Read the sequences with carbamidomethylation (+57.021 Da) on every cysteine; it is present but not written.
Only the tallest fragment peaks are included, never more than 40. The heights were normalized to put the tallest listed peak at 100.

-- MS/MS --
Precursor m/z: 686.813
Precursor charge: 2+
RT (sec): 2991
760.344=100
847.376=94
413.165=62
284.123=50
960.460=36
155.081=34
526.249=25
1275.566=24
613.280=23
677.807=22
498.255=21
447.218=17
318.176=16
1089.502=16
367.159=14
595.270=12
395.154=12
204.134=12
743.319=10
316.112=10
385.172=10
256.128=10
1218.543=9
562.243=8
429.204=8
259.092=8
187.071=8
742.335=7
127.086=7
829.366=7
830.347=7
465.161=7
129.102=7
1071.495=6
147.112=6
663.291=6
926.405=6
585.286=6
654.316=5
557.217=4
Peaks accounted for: 147.112 (y(1)) | 204.134 (y(2)) | 318.176 (y(3)) | 447.218 (y(4)) | 562.243 (y(5)) | 663.291 (y(6)) | 760.344 (y(7)) | 847.376 (y(8)) | 960.460 (y(9)) | 1089.502 (y(10)) | 1218.543 (y(11)) | 1275.566 (y(12)) | 155.081 (b(2)) | 284.123 (b(3)) | 413.165 (b(4)) | 526.249 (b(5)) | 613.280 (b(6)) | 926.405 (b(9)) | 129.102 (y(1)-H2O) | 429.204 (y(4)-H2O) | 742.335 (y(7)-H2O) | 743.319 (y(7)-NH3) | 829.366 (y(8)-H2O) | 830.347 (y(8)-NH3) | 1071.495 (y(10)-H2O) | 395.154 (b(4)-H2O) | 595.270 (b(6)-H2O) | 127.086 (a(2)) | 256.128 (a(3)) | 385.172 (a(4)) | 498.255 (a(5)) | 585.286 (a(6)) | 677.807 (precursor-H2O++) | 187.071 (int GE) | 259.092 (int EE) | 316.112 (int GEE) | 557.217 (int PTDEN)
Interpretation: PGEELSPTDENGK (prob. 0.99)
Modifications: none
Theoretical neutral mass: 1371.6154 Da
Bond coverage: 12 of 12
Protein: Aldo-keto reductase family 1 member C3 (AKR1C3, P42330)
Location: 124-136
Taxon: Homo sapiens
Measured neutral mass: 1371.611 Da

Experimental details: Source species: Homo sapiens. Sample conditions: material: colorectal tissue, microdissected cells (FFPE); clinical group: normal mucosa. Peptides were generated by digestion with trypsin. Ions fragmented via HCD.